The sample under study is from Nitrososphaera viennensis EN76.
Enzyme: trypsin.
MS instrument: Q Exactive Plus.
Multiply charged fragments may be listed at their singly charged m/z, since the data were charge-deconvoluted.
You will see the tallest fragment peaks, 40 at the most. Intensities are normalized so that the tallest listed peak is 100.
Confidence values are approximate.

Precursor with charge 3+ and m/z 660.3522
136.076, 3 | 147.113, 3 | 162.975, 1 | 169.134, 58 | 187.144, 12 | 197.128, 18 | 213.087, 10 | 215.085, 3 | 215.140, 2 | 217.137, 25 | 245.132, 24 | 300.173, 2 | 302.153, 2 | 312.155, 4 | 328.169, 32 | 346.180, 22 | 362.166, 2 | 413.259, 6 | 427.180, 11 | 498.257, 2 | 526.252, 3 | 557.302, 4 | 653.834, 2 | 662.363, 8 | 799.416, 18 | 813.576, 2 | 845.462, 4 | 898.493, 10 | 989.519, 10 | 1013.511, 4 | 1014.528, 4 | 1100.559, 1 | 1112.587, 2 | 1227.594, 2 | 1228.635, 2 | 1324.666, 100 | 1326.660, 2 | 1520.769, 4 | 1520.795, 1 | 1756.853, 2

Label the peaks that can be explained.
662.363	y5
799.416	y6 +H
898.493	y7 +V
1013.511	y8 +D
1112.587	y9 +V
1227.594	y10 +D
1324.666	y11 +P
1520.795	y13 +PV
245.132	b2 +IM
346.180	b3 +T
498.257	y8-H2O(2+)
653.834	y11-H2O(2+)
328.169	b3-H2O
217.137	a2
169.134	internal PV-CO
187.144	internal TI-CO
197.128	internal PV
213.087	internal PD
215.140	internal TI
300.173	internal LW
312.155	internal VPD
427.180	internal PDVD
526.252	internal PDVDV

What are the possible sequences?
IMTIPVPDVDVHSLWTR, probability 0.99

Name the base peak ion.
Ion y11 is the peak at m/z 1324.666: the last 11 residues (PDVDVHSLWTR), charge 1+.

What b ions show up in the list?
b2 and b3.